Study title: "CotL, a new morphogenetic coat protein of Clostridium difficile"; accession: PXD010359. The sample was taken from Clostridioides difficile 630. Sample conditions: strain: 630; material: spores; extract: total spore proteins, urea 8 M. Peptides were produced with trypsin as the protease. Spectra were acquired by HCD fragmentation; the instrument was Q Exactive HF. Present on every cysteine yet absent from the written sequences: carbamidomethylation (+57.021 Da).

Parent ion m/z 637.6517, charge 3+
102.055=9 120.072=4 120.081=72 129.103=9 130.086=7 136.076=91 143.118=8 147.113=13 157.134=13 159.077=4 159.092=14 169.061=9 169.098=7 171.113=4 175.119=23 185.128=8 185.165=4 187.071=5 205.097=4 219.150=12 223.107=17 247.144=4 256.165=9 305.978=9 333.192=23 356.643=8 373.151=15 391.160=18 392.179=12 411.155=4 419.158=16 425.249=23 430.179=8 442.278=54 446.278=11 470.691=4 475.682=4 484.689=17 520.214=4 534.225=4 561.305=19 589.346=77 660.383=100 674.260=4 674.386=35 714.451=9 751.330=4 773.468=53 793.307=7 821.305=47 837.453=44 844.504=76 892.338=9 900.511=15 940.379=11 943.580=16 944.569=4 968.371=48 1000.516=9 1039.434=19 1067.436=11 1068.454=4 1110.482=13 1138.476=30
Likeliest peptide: GRCGCTEFVALAFPAVR
Posterior probability: 99%
Chemical formula: C83H131N25O23S2; Calculated mass: 1909.9291 Da; Intensity explained: 61%; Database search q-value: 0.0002; Protein: Exosporium cysteine rich protein (CdeC, Q18AS2); Organism: Clostridioides difficile
Identified fragments:
102.055=9 [E immonium] 120.072=4 [unassigned] 120.081=72 [F immonium] 129.103=9 [unassigned] 130.086=7 [unassigned] 136.076=91 [unassigned] 143.118=8 [VA-CO internal] 147.113=13 [unassigned] 157.134=13 [AL-CO internal] 159.077=4 [unassigned] 159.092=14 [unassigned] 169.061=9 [unassigned] 169.098=7 [PA internal] 171.113=4 [VA internal] 175.119=23 [y1+] 185.128=8 [AL internal] 185.165=4 [unassigned] 187.071=5 [unassigned] 205.097=4 [unassigned] 219.150=12 [FV-CO internal] 223.107=17 [unassigned] 247.144=4 [FV internal] 256.165=9 [ALA internal] 305.978=9 [unassigned] 333.192=23 [unassigned] 356.643=8 [unassigned] 373.151=15 [unassigned] 391.160=18 [unassigned] 392.179=12 [unassigned] 411.155=4 [b7++] 419.158=16 [unassigned] 425.249=23 [y4-NH3+] 430.179=8 [unassigned] 442.278=54 [y4+] 446.278=11 [unassigned] 470.691=4 [unassigned] 475.682=4 [b8-H2O++] 484.689=17 [b8++] 520.214=4 [unassigned] 534.225=4 [b9++] 561.305=19 [unassigned] 589.346=77 [y5+] 660.383=100 [y6+] 674.260=4 [unassigned] 674.386=35 [unassigned] 714.451=9 [unassigned] 751.330=4 [unassigned] 773.468=53 [y7+] 793.307=7 [a7+] 821.305=47 [b7+] 837.453=44 [unassigned] 844.504=76 [y8+] 892.338=9 [unassigned] 900.511=15 [unassigned] 940.379=11 [a8+] 943.580=16 [y9+] 944.569=4 [unassigned] 968.371=48 [b8+] 1000.516=9 [unassigned] 1039.434=19 [unassigned] 1067.436=11 [b9+] 1068.454=4 [unassigned] 1110.482=13 [a10+] 1138.476=30 [b10+]